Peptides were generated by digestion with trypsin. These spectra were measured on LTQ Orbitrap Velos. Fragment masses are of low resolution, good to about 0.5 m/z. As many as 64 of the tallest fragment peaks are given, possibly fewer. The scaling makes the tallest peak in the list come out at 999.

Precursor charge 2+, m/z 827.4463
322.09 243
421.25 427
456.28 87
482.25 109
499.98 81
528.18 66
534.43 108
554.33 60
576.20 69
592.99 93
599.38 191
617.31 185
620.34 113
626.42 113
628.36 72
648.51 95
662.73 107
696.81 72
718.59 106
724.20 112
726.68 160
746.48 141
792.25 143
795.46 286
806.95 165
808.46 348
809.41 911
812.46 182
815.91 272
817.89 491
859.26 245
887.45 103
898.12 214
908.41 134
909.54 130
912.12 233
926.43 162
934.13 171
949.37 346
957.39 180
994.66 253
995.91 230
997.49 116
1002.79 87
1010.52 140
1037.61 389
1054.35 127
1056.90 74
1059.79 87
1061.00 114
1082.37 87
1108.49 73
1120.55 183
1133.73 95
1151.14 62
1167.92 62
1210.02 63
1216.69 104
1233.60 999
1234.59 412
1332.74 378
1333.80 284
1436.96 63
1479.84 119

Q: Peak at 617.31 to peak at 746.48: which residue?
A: Subtraction gives 129.17, which matches the residue mass of glutamate (E) (129.04).

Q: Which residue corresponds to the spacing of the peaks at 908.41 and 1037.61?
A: Subtraction gives 129.20, which matches the residue mass of glutamate (E) (129.04).

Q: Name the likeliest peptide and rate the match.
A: [Acetyl]-SSLTSVELNFLVFR [firm]

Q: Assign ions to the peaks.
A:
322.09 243 y2
421.25 427 y3
456.28 87 ?
482.25 109 ?
499.98 81 ?
528.18 66 ?
534.43 108 y4
554.33 60 ?
576.20 69 ?
592.99 93 ?
599.38 191 b6-H2O
617.31 185 b6
620.34 113 ?
626.42 113 ?
628.36 72 ?
648.51 95 ?
662.73 107 ?
696.81 72 ?
718.59 106 ?
724.20 112 ?
726.68 160 ?
746.48 141 b7
792.25 143 ?
795.46 286 y6
806.95 165 ?
808.46 348 ?
809.41 911 ?
812.46 182 ?
815.91 272 ?
817.89 491 ?
859.26 245 ?
887.45 103 ?
898.12 214 ?
908.41 134 y7
909.54 130 ?
912.12 233 ?
926.43 162 ?
934.13 171 ?
949.37 346 ?
957.39 180 ?
994.66 253 ?
995.91 230 ?
997.49 116 ?
1002.79 87 ?
1010.52 140 ?
1037.61 389 y8
1054.35 127 ?
1056.90 74 ?
1059.79 87 ?
1061.00 114 ?
1082.37 87 ?
1108.49 73 ?
1120.55 183 b10
1133.73 95 ?
1151.14 62 ?
1167.92 62 ?
1210.02 63 ?
1216.69 104 b11-NH3
1233.60 999 b11
1234.59 412 b11 isotope
1332.74 378 b12
1333.80 284 b12 isotope
1436.96 63 ?
1479.84 119 b13

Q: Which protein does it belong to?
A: WD40 repeat-containing protein HOS15 (HOS15, Q9FN19), residues 2 to 15; number of other genes with the same peptide: 1.

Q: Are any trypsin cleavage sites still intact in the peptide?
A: Missed sites: 0.

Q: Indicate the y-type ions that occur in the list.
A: y2, y3, y4, y6, y7 and y8.

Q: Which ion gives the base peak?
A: The annotation at m/z 1233.60 is b11, which stands for the first 11 residues (SSLTSVELNFL), charge 1+.